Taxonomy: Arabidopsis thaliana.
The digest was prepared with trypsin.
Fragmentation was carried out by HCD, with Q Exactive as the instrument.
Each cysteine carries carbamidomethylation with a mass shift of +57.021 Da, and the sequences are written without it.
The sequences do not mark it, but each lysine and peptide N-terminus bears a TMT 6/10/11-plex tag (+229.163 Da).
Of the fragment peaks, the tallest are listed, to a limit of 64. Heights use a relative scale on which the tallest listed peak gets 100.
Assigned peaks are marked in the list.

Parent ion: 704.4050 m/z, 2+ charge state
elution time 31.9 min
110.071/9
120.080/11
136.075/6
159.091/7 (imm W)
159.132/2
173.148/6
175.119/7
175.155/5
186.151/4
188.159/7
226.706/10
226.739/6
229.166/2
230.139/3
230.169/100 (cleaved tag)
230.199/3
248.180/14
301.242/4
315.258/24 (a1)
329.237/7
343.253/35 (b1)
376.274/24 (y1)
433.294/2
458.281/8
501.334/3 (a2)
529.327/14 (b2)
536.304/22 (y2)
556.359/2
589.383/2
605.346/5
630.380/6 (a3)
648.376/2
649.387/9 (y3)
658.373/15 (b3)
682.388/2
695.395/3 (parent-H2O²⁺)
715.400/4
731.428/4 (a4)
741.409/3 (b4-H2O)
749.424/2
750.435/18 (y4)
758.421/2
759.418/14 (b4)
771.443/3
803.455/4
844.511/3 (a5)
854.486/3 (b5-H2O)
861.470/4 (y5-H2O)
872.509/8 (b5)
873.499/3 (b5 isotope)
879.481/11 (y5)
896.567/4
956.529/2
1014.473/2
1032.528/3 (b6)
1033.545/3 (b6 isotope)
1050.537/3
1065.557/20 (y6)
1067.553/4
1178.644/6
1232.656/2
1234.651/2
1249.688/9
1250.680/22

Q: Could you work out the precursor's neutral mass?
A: In daltons, 1406.795, from (m/z − 1.00728) × 2.

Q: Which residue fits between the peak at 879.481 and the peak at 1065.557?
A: The gap equals 186.076 and corresponds to tryptophan (W), which has a residue mass of 186.079.

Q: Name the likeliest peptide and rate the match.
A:
1) LWETICK | near certain

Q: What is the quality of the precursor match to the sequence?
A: The computed m/z is 704.4072; the error is therefore -3.1 ppm.

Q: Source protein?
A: Gamma-glutamyl peptidase 1 (GGP1, Q9M0A7), residues 234 to 240.

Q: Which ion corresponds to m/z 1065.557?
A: m/z 1065.557: y6, the last 6 residues (WETICK), charge 1+.